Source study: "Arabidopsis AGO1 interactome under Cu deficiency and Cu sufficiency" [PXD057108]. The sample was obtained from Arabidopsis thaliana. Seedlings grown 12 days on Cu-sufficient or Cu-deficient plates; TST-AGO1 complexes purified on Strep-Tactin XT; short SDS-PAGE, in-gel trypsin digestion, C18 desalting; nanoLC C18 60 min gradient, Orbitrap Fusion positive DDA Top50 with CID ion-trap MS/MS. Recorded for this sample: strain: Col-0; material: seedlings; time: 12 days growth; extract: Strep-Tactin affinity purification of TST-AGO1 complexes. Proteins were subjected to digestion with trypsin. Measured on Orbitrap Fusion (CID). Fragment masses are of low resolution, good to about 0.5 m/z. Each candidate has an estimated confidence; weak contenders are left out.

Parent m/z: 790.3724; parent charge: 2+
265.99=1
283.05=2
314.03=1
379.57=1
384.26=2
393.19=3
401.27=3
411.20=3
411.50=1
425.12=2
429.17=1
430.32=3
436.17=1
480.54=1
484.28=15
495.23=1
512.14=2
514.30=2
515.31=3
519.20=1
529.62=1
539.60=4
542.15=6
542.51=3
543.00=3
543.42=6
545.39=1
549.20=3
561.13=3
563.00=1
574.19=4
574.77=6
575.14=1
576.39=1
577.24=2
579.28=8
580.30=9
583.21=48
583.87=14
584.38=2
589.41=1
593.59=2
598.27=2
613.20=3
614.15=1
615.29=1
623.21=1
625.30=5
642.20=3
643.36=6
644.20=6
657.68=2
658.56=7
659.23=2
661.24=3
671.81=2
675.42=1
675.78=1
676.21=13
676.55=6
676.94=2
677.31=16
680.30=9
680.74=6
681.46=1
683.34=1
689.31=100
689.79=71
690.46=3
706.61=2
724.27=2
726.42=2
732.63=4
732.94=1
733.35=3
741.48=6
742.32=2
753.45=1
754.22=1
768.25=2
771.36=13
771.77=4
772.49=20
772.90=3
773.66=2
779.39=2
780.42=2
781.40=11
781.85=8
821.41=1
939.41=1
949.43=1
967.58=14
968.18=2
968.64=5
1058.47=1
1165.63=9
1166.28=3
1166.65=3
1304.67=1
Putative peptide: SDPDPTPEVQTHTR
Assignment confidence: firm
PTMs: none
Chemical formula: C65H102N20O26
Precursor mass error: +1.8 ppm
Share of listed intensity explained: 38%
Backbone bonds with an ion: 6 of 13
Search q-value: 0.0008
Residues whose order the peaks leave open: S1-D2, P3-D4, P5-T6, P7-E8, T11-R14
Explained peaks: 689.31: y12^2, 583.21: y10^2, 484.28: a5 or y8^2, 967.58: y8, 781.40: prec-18^2, 680.30: y12-18^2, 1165.63: y10, 741.48: y6, 625.30: y5-17, 642.20: y5, 613.20: b6, 514.30: y4, 742.32: y6 isotope, 614.15: b6 isotope